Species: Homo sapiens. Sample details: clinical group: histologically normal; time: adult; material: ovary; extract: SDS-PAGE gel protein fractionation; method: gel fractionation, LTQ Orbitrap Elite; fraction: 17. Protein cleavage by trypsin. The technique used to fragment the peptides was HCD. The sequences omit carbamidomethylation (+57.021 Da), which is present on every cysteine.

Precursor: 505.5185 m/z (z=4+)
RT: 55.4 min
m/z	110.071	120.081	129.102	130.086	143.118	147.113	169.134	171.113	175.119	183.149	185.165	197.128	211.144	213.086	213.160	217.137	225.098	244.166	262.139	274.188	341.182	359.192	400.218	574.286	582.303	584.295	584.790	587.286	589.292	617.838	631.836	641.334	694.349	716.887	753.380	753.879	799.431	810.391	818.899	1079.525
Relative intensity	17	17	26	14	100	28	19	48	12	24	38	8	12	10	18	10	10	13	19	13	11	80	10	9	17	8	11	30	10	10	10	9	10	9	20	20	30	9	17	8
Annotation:
147.113  y1
262.139  y2
359.192  y3
587.286  y5
584.790  y11 2+
641.334  y12 2+
753.380  y14 2+
818.899  y15 2+
171.113  b2
716.887  b14 2+
129.102  y1-H2O
130.086  y1-NH3
341.182  y3-H2O
810.391  y15-NH3 2+
143.118  a2
169.134  int(VP-CO)
185.165  int(VL-CO)
197.128  int(VP)
213.086  int(PD)
213.160  int(VL)
225.098  int(SH)
110.071  immonium H
753.879  y14 2+ isotope
Leading candidate: AVVLMSHLGRPDGVPMPDK
How sure: very high
Modified residues: none; Molecular formula: C88H147N25O25S2; Mass error: +0.4 ppm; Intensity explained: 72%; Bond coverage: 9 of 18; Protein match: Phosphoglycerate kinase 2 (PGK2, P07205); Position in protein: 57-75; Taxon: Homo sapiens; Measured neutral mass: 2018.045 Da; Stretches of unproven order: A1-V2, V3-L4, S6-H7, G9-V14, P15-M16